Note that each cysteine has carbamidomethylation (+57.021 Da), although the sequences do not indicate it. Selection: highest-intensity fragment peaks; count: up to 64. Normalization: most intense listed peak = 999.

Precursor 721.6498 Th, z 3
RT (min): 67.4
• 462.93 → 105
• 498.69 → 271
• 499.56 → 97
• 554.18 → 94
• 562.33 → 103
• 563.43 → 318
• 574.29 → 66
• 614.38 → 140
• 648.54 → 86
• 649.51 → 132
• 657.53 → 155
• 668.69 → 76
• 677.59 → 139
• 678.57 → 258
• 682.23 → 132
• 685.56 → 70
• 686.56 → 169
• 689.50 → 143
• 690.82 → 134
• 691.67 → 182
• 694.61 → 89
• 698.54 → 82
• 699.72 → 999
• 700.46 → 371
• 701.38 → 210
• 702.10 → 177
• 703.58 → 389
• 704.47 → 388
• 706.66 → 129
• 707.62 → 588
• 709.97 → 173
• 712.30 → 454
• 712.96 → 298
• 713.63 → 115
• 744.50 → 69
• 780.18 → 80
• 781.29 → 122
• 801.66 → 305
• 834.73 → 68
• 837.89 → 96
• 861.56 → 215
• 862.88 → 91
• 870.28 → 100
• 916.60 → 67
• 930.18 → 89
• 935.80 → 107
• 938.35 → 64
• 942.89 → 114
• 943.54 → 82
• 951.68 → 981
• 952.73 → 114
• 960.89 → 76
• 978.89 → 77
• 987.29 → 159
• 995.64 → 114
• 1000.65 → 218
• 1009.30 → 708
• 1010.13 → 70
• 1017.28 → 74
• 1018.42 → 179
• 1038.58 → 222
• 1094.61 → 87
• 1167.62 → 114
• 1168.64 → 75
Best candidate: (+43.01)-SYMTQRLDEYRDGNEDK (80%)
Matched peaks:
| m/z | ion |
|---|---|
| 562.33 | y5 |
| 498.69 | y8++ |
| 563.43 | y9++ |
| 677.59 | y11++ |
| 870.28 | y14++ |
| 935.80 | y15++ |
| 1017.28 | y16++ |
| 678.57 | y16+++ |
| 1038.58 | b8 |
| 1167.62 | b9 |
| 801.66 | b12++ |
| 951.68 | b15++ |
| 1009.30 | b16++ |
| 1168.64 | b9 13C |

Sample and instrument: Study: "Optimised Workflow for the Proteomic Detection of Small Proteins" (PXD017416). The sample under study is from Bacillus subtilis subsp. subtilis str. 168. Experimental condition: strain: 168 trp+; material: cells; extract: Lys-C digest; method: LTQ Orbitrap Elite, CID. For these spectra the fragmentation method was CID. Expect fragment mass errors of up to 0.5 m/z.